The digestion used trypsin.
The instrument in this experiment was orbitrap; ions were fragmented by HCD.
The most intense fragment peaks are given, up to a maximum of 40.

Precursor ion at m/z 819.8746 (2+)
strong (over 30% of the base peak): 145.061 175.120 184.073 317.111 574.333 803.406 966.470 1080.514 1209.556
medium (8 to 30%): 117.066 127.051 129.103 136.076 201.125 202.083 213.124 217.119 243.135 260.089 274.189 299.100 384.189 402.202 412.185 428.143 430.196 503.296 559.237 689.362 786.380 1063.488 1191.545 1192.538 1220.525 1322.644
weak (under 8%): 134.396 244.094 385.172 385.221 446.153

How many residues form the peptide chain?
The peptide is 15 residues long.

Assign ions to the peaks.
175.120 is y1, 274.189 is y2, 503.296 is y4, 574.333 is y5, 689.362 is y6, 803.406 is y7, 402.202 is y7^2, 966.470 is y8, 1080.514 is y9, 1209.556 is y10, 1322.644 is y11, 145.061 is b2, 202.083 is b3, 317.111 is b4, 430.196 is b5, 559.237 is b6, 385.221 is y3-NH3, 786.380 is y7-NH3, 1063.488 is y9-NH3, 1191.545 is y10-H2O, 1192.538 is y10-NH3, 127.051 is b2-H2O, 184.073 is b3-H2O, 299.100 is b4-H2O, 412.185 is b5-H2O, 117.066 is a2, 243.135 is int IE, 244.094 is int EN, 260.089 is int SGD, 136.076 is Y immonium

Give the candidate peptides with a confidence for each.
GSGDIENYNDATQVR, very high